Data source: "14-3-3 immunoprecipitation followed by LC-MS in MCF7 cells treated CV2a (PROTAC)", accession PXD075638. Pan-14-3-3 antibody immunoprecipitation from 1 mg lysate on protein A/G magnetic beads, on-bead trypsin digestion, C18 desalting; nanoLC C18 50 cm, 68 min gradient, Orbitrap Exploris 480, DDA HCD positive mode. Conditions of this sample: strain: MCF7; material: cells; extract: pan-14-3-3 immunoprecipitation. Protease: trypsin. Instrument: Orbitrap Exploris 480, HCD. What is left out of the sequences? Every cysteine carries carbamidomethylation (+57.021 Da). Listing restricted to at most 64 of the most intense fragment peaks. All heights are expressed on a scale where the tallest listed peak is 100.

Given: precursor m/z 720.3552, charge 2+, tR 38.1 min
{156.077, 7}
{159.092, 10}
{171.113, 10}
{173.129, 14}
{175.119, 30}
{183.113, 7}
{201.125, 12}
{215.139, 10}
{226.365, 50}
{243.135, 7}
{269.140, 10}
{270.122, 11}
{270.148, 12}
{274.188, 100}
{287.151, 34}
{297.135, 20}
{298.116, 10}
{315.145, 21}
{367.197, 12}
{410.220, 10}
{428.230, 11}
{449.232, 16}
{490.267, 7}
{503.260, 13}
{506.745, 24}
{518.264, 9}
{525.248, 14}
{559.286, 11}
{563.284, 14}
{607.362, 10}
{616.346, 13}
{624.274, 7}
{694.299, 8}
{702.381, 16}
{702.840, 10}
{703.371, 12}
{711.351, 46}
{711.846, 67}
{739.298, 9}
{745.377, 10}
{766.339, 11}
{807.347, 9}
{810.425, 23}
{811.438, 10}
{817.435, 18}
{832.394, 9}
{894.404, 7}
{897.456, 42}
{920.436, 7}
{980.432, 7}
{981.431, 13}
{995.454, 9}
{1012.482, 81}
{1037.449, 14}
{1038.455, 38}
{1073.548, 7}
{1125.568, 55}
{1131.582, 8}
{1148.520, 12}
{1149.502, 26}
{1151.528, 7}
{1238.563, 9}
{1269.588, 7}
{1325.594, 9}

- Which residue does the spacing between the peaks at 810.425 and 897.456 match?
  Observed 87.031, residue mass 87.032, matched to serine (S).

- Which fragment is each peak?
  175.119 -> y(1)+ | 274.188 -> y(2)+ | 503.260 -> y(4)+ | 616.346 -> y(5)+ | 810.425 -> y(7)+ | 897.456 -> y(8)+ | 449.232 -> y(8)++ | 1012.482 -> y(9)+ | 506.745 -> y(9)++ | 1125.568 -> y(10)+ | 563.284 -> y(10)++ | 315.145 -> b(2)+ | 428.230 -> b(3)+ | 995.454 -> y(9)-NH3+ | 297.135 -> b(2)-H2O+ | 298.116 -> b(2)-NH3+ | 410.220 -> b(3)-H2O+ | 525.248 -> b(4)-H2O+ | 807.347 -> b(7)-NH3+ | 920.436 -> b(8)-NH3+ | 1148.520 -> b(10)-H2O+ | 1149.502 -> b(10)-NH3+ | 287.151 -> a(2)+ | 711.351 -> precursor-H2O++ | 711.846 -> precursor-NH3++ | 159.092 -> Imm-W

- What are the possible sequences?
  QWLN[Deamidated]SGHINDVR
Assignment confidence: 99%

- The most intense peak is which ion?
  m/z 274.188 represents y(2)+, namely the last 2 residues (VR), charge 1+.

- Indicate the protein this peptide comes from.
  Protein phosphatase 1 regulatory subunit 12A (PPP1R12A, O14974), residues 183 to 194.

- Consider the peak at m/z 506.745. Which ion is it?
  The signal at m/z 506.745 is annotated y(9)++: the last 9 residues (NSGHINDVR), charge 2+.

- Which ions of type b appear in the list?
  b2 and b3.